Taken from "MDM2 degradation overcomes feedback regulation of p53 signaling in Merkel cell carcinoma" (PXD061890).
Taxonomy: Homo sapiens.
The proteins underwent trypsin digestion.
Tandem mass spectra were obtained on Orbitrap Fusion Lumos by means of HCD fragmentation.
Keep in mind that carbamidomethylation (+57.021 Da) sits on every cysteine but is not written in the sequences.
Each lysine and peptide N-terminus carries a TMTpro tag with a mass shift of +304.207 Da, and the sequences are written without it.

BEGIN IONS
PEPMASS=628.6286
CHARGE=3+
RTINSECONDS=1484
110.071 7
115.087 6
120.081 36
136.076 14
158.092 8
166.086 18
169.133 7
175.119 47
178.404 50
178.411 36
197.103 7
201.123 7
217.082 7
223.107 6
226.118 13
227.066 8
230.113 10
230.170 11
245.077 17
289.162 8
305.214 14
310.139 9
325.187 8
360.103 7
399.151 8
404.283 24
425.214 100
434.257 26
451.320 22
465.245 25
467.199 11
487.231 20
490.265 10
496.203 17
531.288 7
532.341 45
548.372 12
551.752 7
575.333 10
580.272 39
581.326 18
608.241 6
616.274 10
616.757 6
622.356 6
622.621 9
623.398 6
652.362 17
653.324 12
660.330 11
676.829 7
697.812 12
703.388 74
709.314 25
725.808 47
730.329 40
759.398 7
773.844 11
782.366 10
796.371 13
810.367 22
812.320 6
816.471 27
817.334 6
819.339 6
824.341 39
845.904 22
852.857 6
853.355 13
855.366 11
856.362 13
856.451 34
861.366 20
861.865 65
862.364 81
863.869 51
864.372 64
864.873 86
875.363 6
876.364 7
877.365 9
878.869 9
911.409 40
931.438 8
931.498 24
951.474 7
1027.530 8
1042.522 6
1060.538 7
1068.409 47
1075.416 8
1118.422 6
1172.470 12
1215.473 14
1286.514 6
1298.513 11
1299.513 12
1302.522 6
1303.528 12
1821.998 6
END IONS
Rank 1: CDEDEDIGRPQVF
Certainty: very strong
Calculated mass: 1882.8692 Da; Precursor mass error: -2.8 ppm; Intensity explained: 23%; Bonds covered: 10 of 12; Source protein: Cation-independent mannose-6-phosphate receptor (IGF2R, P11717); Residues: 1957-1969; Neutral mass: 1882.864 Da; Residues whose order the peaks leave open: G8-R9, P10-Q11
Peak labels: [(166.086, "y1 +F"), (490.265, "y4 +PQV"), (703.388, "y6 +GR"), (816.471, "y7 +I"), (931.498, "y8 +D"), (1060.538, "y9 +E"), (465.245, "b1 +C"), (580.272, "b2 +D"), (709.314, "b3 +E"), (824.341, "b4 +D"), (1068.409, "b6 +ED"), (697.812, "b9^2 +IGR"), (810.367, "b11^2 +PQ"), (1042.522, "y9-H2O"), (622.621, "precursor-H2O^3"), (325.187, "internal-PQV"), (360.103, "internal-DED"), (120.081, "imm F"), (305.214, "cleaved tag")]